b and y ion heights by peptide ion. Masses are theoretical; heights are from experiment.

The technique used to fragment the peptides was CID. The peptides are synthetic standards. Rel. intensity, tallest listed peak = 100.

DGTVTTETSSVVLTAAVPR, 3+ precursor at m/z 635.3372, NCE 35
m/z: 272.172; height: 27; id: y2
m/z: 274.103; height: 18; id: b3
m/z: 371.240; height: 36; id: y3
m/z: 373.172; height: 36; id: b4
m/z: 442.277; height: 73; id: y4
m/z: 474.219; height: 18; id: b5
m/z: 513.314; height: 36; id: y5
m/z: 550.327; height: 18; id: y11++
m/z: 575.267; height: 18; id: b6
m/z: 600.851; height: 27; id: y12++
m/z: 614.362; height: 100; id: y6
m/z: 704.310; height: 27; id: b7
m/z: 715.896; height: 18; id: y14++
m/z: 727.446; height: 18; id: y7
m/z: 766.420; height: 55; id: y15++
m/z: 805.357; height: 9; id: b8
m/z: 815.954; height: 27; id: y16++
m/z: 826.515; height: 18; id: y8
m/z: 925.583; height: 18; id: y9

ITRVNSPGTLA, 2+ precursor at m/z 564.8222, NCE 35
m/z: 203.139; height: 7; id: y2
m/z: 215.139; height: 2; id: b2
m/z: 371.240; height: 4; id: b3
m/z: 457.756; height: 3; id: y9++
m/z: 458.261; height: 33; id: y5
m/z: 463.756; height: 15; id: b9++
m/z: 470.309; height: 6; id: b4
m/z: 508.280; height: 5; id: y10++
m/z: 520.298; height: 100; id: b10++
m/z: 545.293; height: 11; id: y6
m/z: 584.352; height: 11; id: b5
m/z: 659.336; height: 2; id: y7
m/z: 671.383; height: 33; id: b6
m/z: 758.404; height: 2; id: y8
m/z: 825.458; height: 3; id: b8
m/z: 914.505; height: 3; id: y9
m/z: 926.505; height: 23; id: b9

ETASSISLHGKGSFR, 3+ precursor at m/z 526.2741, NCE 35
m/z: 175.119; height: 1; id: y1
m/z: 231.098; height: 1; id: b2
m/z: 297.672; height: 1; id: y5++
m/z: 326.182; height: 7; id: y6++
m/z: 451.254; height: 11; id: y8++
m/z: 466.241; height: 7; id: y4
m/z: 476.199; height: 3; id: b5
m/z: 494.770; height: 100; id: y9++
m/z: 551.312; height: 42; id: y10++
m/z: 594.336; height: 56; id: y5
m/z: 638.344; height: 48; id: y12++
m/z: 651.357; height: 3; id: y6
m/z: 673.862; height: 37; id: y13++
m/z: 701.852; height: 2; id: b14++
m/z: 724.386; height: 3; id: y14++

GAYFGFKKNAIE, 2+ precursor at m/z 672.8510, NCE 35
m/z: 261.145; height: 7; id: y2
m/z: 292.129; height: 27; id: b3
m/z: 351.711; height: 2; id: y6++
m/z: 386.195; height: 1; id: b7++
m/z: 425.245; height: 3; id: y7++
m/z: 439.198; height: 26; id: b4
m/z: 446.225; height: 2; id: y4
m/z: 453.756; height: 15; id: y8++
m/z: 496.219; height: 9; id: b5
m/z: 507.264; height: 7; id: b9++
m/z: 527.290; height: 54; id: y9++
m/z: 542.782; height: 15; id: b10++
m/z: 574.320; height: 19; id: y5
m/z: 599.324; height: 65; id: b11++
m/z: 608.822; height: 74; id: y10++
m/z: 643.287; height: 14; id: b6
m/z: 644.340; height: 20; id: y11++
m/z: 702.414; height: 35; id: y6
m/z: 771.382; height: 5; id: b7
m/z: 849.483; height: 14; id: y7
m/z: 899.477; height: 13; id: b8
m/z: 906.504; height: 100; id: y8
m/z: 1013.520; height: 6; id: b9
m/z: 1053.573; height: 17; id: y9
m/z: 1084.557; height: 19; id: b10
m/z: 1197.641; height: 2; id: b11
m/z: 1216.636; height: 2; id: y10

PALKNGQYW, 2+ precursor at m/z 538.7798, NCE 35
m/z: 169.097; height: 25; id: b2
m/z: 205.097; height: 55; id: y1
m/z: 205.642; height: 5; id: b4++
m/z: 262.663; height: 8; id: b5++
m/z: 282.181; height: 25; id: b3
m/z: 355.203; height: 3; id: b7++
m/z: 368.160; height: 100; id: y2
m/z: 398.193; height: 5; id: y6++
m/z: 410.276; height: 37; id: b4
m/z: 436.735; height: 63; id: b8++
m/z: 454.735; height: 6; id: y7++
m/z: 490.253; height: 11; id: y8++
m/z: 496.219; height: 25; id: y3
m/z: 524.319; height: 34; id: b5
m/z: 553.241; height: 3; id: y4
m/z: 581.341; height: 8; id: b6
m/z: 667.283; height: 14; id: y5
m/z: 709.399; height: 57; id: b7
m/z: 795.378; height: 46; id: y6
m/z: 872.462; height: 97; id: b8
m/z: 908.462; height: 80; id: y7
m/z: 979.500; height: 26; id: y8

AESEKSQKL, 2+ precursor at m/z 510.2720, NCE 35
m/z: 201.087; height: 38; id: b2
m/z: 260.197; height: 12; id: y2
m/z: 288.119; height: 4; id: b3
m/z: 388.255; height: 8; id: y3
m/z: 410.232; height: 100; id: y7++
m/z: 417.162; height: 8; id: b4
m/z: 444.725; height: 38; id: b8++
m/z: 475.287; height: 33; id: y4
m/z: 545.257; height: 4; id: b5
m/z: 603.382; height: 21; id: y5
m/z: 632.289; height: 4; id: b6
m/z: 732.425; height: 8; id: y6
m/z: 760.347; height: 21; id: b7
m/z: 819.457; height: 54; id: y7
m/z: 888.442; height: 8; id: b8

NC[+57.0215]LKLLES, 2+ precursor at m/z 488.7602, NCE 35
m/z: 235.092; height: 9; id: y2
m/z: 275.081; height: 45; id: b2
m/z: 348.177; height: 3; id: y3
m/z: 371.718; height: 24; id: b6++
m/z: 388.165; height: 20; id: b3
m/z: 431.739; height: 17; id: y7++
m/z: 436.239; height: 100; id: b7++
m/z: 461.261; height: 10; id: y4
m/z: 516.260; height: 3; id: b4
m/z: 589.356; height: 22; id: y5
m/z: 629.344; height: 7; id: b5
m/z: 702.440; height: 69; id: y6
m/z: 742.428; height: 39; id: b6
m/z: 862.470; height: 2; id: y7
m/z: 871.471; height: 22; id: b7

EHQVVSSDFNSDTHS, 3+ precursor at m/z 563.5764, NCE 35
m/z: 297.156; height: 3; id: b5++
m/z: 330.633; height: 7; id: y6++
m/z: 340.672; height: 3; id: b6++
m/z: 344.156; height: 5; id: y3
m/z: 384.188; height: 3; id: b7++
m/z: 395.167; height: 8; id: b3
m/z: 404.167; height: 16; id: y7++
m/z: 441.701; height: 28; id: b8++
m/z: 459.183; height: 16; id: y4
m/z: 461.680; height: 11; id: y8++
m/z: 494.236; height: 11; id: b4
m/z: 505.197; height: 15; id: y9++
m/z: 515.235; height: 34; id: b9++
m/z: 546.215; height: 100; id: y5
m/z: 548.713; height: 21; id: y10++
m/z: 572.257; height: 3; id: b10++
m/z: 593.304; height: 33; id: b5
m/z: 598.247; height: 7; id: y11++
m/z: 615.773; height: 18; id: b11++
m/z: 660.258; height: 61; id: y6
m/z: 673.286; height: 8; id: b12++
m/z: 680.336; height: 10; id: b6
m/z: 723.810; height: 3; id: b13++
m/z: 767.368; height: 3; id: b7
m/z: 780.340; height: 3; id: y14++
m/z: 792.340; height: 8; id: b14++
m/z: 807.327; height: 18; id: y7
m/z: 882.395; height: 28; id: b8
m/z: 922.354; height: 7; id: y8
m/z: 1009.386; height: 2; id: y9
m/z: 1029.464; height: 5; id: b9
m/z: 1096.418; height: 3; id: y10

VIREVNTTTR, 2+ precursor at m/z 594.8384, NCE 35
m/z: 175.119; height: 18; id: y1
m/z: 213.160; height: 14; id: b2
m/z: 276.167; height: 23; id: y2
m/z: 369.261; height: 32; id: b3
m/z: 377.214; height: 23; id: y3
m/z: 410.712; height: 9; id: y7++
m/z: 478.262; height: 45; id: y4
m/z: 488.762; height: 36; id: y8++
m/z: 498.303; height: 50; id: b4
m/z: 545.304; height: 32; id: y9++
m/z: 691.373; height: 77; id: y6
m/z: 711.415; height: 41; id: b6
m/z: 812.462; height: 32; id: b7
m/z: 820.416; height: 100; id: y7
m/z: 913.510; height: 32; id: b8
m/z: 1014.558; height: 50; id: b9

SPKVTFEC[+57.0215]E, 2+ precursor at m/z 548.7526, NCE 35
m/z: 185.092; height: 2; id: b2
m/z: 308.091; height: 67; id: y2
m/z: 313.187; height: 11; id: b3
m/z: 395.211; height: 13; id: b7++
m/z: 412.255; height: 20; id: b4
m/z: 437.134; height: 18; id: y3
m/z: 475.226; height: 61; id: b8++
m/z: 505.237; height: 9; id: y8++
m/z: 513.303; height: 39; id: b5
m/z: 584.202; height: 27; id: y4
m/z: 660.372; height: 38; id: b6
m/z: 685.250; height: 15; id: y5
m/z: 784.318; height: 18; id: y6
m/z: 789.414; height: 100; id: b7
m/z: 912.413; height: 6; id: y7
m/z: 949.445; height: 40; id: b8

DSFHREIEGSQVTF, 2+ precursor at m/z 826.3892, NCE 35
m/z: 267.134; height: 2; id: y2
m/z: 366.202; height: 2; id: y3
m/z: 487.194; height: 3; id: b4
m/z: 494.261; height: 3; id: y4
m/z: 507.736; height: 4; id: b8++
m/z: 536.246; height: 4; id: b9++
m/z: 579.762; height: 7; id: b10++
m/z: 581.293; height: 1; id: y5
m/z: 583.296; height: 1; id: y10++
m/z: 638.314; height: 3; id: y6
m/z: 643.295; height: 56; id: b5
m/z: 651.826; height: 3; id: y11++
m/z: 693.326; height: 100; id: b12++
m/z: 725.360; height: 7; id: y12++
m/z: 743.850; height: 38; id: b13++
m/z: 767.357; height: 11; id: y7
m/z: 768.876; height: 16; id: y13++
m/z: 772.337; height: 12; id: b6
m/z: 880.441; height: 2; id: y8
m/z: 885.421; height: 33; id: b7
m/z: 1009.484; height: 2; id: y9
m/z: 1014.464; height: 31; id: b8
m/z: 1071.485; height: 7; id: b9
m/z: 1158.517; height: 11; id: b10
m/z: 1165.585; height: 7; id: y10
m/z: 1286.576; height: 8; id: b11
m/z: 1302.644; height: 1; id: y11
m/z: 1385.644; height: 5; id: b12

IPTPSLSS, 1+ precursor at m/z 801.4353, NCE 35
m/z: 306.166; height: 2; id: y3
m/z: 312.192; height: 20; id: b3
m/z: 393.198; height: 3; id: y4
m/z: 409.245; height: 1; id: b4
m/z: 490.251; height: 100; id: y5
m/z: 496.277; height: 23; id: b5
m/z: 591.298; height: 42; id: y6
m/z: 609.361; height: 28; id: b6
m/z: 688.351; height: 36; id: y7
m/z: 696.393; height: 16; id: b7

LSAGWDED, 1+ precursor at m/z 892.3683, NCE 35
m/z: 329.182; height: 1; id: b4
m/z: 378.114; height: 3; id: y3
m/z: 515.261; height: 38; id: b5
m/z: 564.194; height: 15; id: y4
m/z: 621.215; height: 20; id: y5
m/z: 630.288; height: 59; id: b6
m/z: 692.252; height: 100; id: y6
m/z: 759.331; height: 71; id: b7
m/z: 779.284; height: 11; id: y7

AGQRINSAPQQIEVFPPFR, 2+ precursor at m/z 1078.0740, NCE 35
m/z: 413.226; height: 9; id: b4
m/z: 419.240; height: 3; id: y3
m/z: 512.270; height: 1; id: b10++
m/z: 516.293; height: 47; id: y4
m/z: 526.310; height: 2; id: b5
m/z: 576.299; height: 2; id: b11++
m/z: 630.840; height: 1; id: y10++
m/z: 632.841; height: 1; id: b12++
m/z: 640.353; height: 8; id: b6
m/z: 663.361; height: 23; id: y5
m/z: 679.367; height: 2; id: y11++
m/z: 697.363; height: 2; id: b13++
m/z: 727.385; height: 8; id: b7
m/z: 746.897; height: 2; id: b14++
m/z: 762.430; height: 49; id: y6
m/z: 798.422; height: 26; id: b8
m/z: 815.423; height: 2; id: y14++
m/z: 891.472; height: 16; id: y7
m/z: 895.474; height: 3; id: b9
m/z: 950.015; height: 11; id: y16++
m/z: 991.018; height: 2; id: b18++
m/z: 1004.556; height: 18; id: y8
m/z: 1014.045; height: 10; id: y17++
m/z: 1023.533; height: 9; id: b10
m/z: 1042.555; height: 4; id: y18++
m/z: 1132.615; height: 7; id: y9
m/z: 1151.592; height: 7; id: b11
m/z: 1260.674; height: 3; id: y10
m/z: 1264.676; height: 10; id: b12
m/z: 1357.726; height: 100; id: y11
m/z: 1393.718; height: 50; id: b13
m/z: 1428.763; height: 30; id: y12
m/z: 1492.787; height: 20; id: b14
m/z: 1515.795; height: 18; id: y13
m/z: 1629.838; height: 21; id: y14
m/z: 1639.855; height: 68; id: b15
m/z: 1742.922; height: 14; id: y15
m/z: 1981.029; height: 9; id: b18